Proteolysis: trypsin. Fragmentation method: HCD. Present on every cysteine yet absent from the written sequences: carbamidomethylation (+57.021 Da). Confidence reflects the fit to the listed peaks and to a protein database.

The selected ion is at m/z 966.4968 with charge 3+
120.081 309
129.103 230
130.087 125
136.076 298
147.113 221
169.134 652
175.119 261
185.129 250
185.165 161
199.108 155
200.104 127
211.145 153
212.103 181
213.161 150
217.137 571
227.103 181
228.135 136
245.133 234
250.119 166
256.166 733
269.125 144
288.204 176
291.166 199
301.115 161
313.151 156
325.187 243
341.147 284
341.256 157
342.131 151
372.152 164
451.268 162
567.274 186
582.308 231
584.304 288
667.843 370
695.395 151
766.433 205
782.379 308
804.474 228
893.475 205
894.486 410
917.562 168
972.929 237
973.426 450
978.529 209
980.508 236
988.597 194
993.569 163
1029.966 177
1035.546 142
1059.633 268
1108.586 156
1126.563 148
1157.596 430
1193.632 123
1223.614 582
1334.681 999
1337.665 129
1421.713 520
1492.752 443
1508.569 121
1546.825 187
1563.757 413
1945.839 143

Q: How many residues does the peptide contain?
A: 28 residues long.

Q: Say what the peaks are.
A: 136.076: immonium Y, 175.119: y1, 185.165: a2, 213.161: b2, 288.204: y2, 301.115: internal NGE, 342.131: internal PED, 372.152: internal NGEA, 451.268: y3, 567.274: b6-NH3, 582.308: y4, 584.304: b6, 667.843: y11^2+, 695.395: y5, 766.433: y6, 894.486: y7, 978.529: b10, 1035.546: b11, 1108.586: y9, 1157.596: y22^2+, 1334.681: y11, 1421.713: y12, 1492.752: y13

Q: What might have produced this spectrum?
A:
#1 VLNGEAPPSLGPSSVASPEDVQALMYLR, probability 99%

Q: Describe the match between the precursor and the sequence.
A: By calculation the m/z is 966.4953, which means an error of +1.6 ppm.

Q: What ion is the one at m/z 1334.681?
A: Assignment for m/z 1334.681: y11, i.e. the last 11 residues (PEDVQALMYLR), charge 1+.

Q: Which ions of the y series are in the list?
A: y1, y2, y3, y4, y5, y6, y7, y9, y11, y12, y13 and y22.